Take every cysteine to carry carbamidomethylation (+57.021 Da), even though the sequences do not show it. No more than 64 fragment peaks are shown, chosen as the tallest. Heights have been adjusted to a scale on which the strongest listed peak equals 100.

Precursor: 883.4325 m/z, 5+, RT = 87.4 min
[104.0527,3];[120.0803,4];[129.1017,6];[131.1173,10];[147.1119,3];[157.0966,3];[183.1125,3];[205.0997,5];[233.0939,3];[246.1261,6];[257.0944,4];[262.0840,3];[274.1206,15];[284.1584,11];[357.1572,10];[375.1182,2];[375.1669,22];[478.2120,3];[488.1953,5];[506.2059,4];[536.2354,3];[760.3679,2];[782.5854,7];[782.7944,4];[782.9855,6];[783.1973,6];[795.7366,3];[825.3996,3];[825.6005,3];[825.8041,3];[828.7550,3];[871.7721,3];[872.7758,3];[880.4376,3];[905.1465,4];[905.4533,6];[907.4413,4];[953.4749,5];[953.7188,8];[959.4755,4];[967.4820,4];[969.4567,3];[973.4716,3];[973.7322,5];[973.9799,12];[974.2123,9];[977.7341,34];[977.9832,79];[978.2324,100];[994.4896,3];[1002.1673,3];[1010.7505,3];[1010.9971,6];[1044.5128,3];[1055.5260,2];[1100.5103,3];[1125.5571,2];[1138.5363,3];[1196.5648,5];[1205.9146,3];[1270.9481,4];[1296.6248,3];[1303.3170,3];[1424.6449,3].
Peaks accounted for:
147.1119,y1+ +K
536.2354,y4+ +EME
1196.5648,y9+
1424.6449,y11+ +EV
1270.9481,y32+++
1303.3170,y33+++ +P
274.1206,b2+ +LC
375.1669,b3+ +T
506.2059,b4+ +M
129.1017,y1-H2O+
357.1572,b3-H2O+
488.1953,b4-H2O+
246.1261,a2+
478.2120,a4+
104.0527,imm M
120.0803,imm F
Match: LCTMPPVGTDLNTVKDQLNEMKEFKVEVYQQQIEMEK - 90%
PTMs: only the fixed ones | Chemical formula: C191H310N48O63S4 | Calculated mass: 4412.1412 Da | Precursor mass error: -3.4 ppm | Intensity explained: 19% | Backbone bonds with an ion: 8 of 36 | Measured neutral mass: 4412.126 Da | Stretches of unproven order: L1-C2, P6-V26, E27-V28, Y29-I33, E34-E36

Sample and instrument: Sample species: Homo sapiens. Conditions of this sample: extract: whole proteome; method: triplex SILAC (light/medium/heavy), basic reversed-phase fractionation, Q Exactive; silac mix: light lenalidomide 1 uM, medium lenalidomide 10 uM, heavy DMSO; fraction: 18. The protease used was trypsin. Note that fragmentation was by HCD.